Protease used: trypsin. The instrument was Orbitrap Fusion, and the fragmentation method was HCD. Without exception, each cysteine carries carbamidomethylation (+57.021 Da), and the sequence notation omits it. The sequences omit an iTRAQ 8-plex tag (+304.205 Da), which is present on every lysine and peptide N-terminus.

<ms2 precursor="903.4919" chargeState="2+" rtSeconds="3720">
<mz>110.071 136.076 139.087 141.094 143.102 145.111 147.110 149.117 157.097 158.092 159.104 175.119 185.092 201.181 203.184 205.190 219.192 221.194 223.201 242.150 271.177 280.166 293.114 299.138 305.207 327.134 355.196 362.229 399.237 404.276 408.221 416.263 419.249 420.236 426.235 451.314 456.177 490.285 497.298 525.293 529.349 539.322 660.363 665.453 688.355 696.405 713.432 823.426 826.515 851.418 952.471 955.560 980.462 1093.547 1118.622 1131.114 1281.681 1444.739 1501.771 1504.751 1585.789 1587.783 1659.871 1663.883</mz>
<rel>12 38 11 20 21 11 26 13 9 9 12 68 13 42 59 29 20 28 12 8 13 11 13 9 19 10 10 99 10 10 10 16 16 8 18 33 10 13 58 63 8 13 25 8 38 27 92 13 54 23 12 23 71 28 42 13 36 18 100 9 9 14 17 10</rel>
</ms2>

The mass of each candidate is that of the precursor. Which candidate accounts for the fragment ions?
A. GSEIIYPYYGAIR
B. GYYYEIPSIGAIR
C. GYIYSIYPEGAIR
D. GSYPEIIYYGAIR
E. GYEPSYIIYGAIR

B, i.e. GYYYEIPSIGAIR. b and y ions that find a matching peak: 4 for A, 15 for B, 6 for C, 4 for D and 6 for E.

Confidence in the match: confident
What each peak is:
- y1, 175.119
- y4, 416.263
- y5, 529.349
- y7, 713.432
- y8, 826.515
- y9, 955.560
- y10, 1118.622
- y11, 1281.681
- y12, 1444.739
- b1, 362.229
- b2, 525.293
- b3, 688.355
- b4, 851.418
- b5, 980.462
- b6, 1093.547
- y1-17, 158.092
- y2-17, 271.177
- y4-17, 399.237
- y7-17, 696.405
- a2, 497.298
- a3, 660.363
- a4, 823.426
- a5, 952.471
- int(PS-28), 157.097
- int(PS), 185.092
- int(IGA), 242.150
- int(YE), 293.114
- int(YY-28), 299.138
- int(YY), 327.134
- int(PSIG), 355.196
- int(PSIGA), 426.235
- int(YYE), 456.177
- int(PSIGAI), 539.322
- Imm-Y, 136.076